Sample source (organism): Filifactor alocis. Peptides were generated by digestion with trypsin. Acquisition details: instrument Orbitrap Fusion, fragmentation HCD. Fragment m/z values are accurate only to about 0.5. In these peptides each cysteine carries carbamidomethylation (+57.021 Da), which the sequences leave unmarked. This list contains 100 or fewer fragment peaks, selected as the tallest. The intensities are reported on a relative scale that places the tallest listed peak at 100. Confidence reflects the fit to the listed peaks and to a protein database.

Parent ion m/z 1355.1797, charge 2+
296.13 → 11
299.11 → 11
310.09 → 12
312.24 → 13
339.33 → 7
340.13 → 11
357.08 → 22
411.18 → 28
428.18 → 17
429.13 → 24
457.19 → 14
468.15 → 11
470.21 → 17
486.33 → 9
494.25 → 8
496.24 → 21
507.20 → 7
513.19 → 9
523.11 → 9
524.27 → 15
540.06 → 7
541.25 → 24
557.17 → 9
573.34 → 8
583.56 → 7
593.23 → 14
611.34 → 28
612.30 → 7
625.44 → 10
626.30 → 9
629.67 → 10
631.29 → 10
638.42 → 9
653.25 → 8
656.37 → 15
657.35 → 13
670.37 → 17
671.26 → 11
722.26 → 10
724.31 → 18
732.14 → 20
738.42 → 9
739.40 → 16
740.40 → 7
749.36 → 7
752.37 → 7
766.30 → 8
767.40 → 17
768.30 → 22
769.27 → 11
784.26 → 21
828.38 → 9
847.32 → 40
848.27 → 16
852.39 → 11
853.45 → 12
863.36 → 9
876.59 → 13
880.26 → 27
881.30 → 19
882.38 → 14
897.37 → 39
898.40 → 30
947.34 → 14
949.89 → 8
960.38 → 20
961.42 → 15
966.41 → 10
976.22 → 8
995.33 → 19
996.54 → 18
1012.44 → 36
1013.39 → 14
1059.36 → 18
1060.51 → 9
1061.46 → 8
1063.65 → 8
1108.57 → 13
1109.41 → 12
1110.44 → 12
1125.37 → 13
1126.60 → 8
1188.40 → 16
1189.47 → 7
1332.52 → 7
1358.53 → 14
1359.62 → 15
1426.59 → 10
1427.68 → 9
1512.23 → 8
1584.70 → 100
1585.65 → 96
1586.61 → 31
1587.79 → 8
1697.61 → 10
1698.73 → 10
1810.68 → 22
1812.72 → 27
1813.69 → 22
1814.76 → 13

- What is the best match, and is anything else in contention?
  #1 ALNELENIDLPEGLEVIDTSSFYK (prob. 0.99)

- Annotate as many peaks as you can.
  {"1584.70": "y_14", "1585.65": "y_14 iso1", "847.32": "y_7", "897.37": "b_8", "1012.44": "b_9", "411.18": "b_4-NH3", "880.26": "b_8-NH3", "1812.72": "y_16", "541.25": "b_5", "1813.69": "y_16 iso1", "784.26": "b_7", "960.38": "y_8", "732.14": "y_6", "995.33": "b_9-NH3", "881.30": "b_8-NH3 iso1", "1059.36": "y_9", "670.37": "b_6", "428.18": "b_4", "1188.40": "y_10", "848.27": "y_7 iso1", "961.42": "y_8 iso1", "524.27": "b_5-NH3", "457.19": "y_3", "1358.53": "y_12", "1013.39": "b_9 iso1", "1125.37": "b_10", "1108.57": "b_10-NH3", "310.09": "y_2", "299.11": "b_3", "631.29": "y_5", "513.19": "a_5", "1060.51": "y_9 iso1", "523.11": "b_5-H2O", "653.25": "b_6-NH3", "766.30": "b_7-H2O", "1189.47": "y_10 iso1"}

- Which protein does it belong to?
  Cell surface protein (HMPREF0389_01230, D6GSZ3), residues 123 to 146.

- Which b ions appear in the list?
  b3, b4, b5, b6, b7, b8, b9 and b10.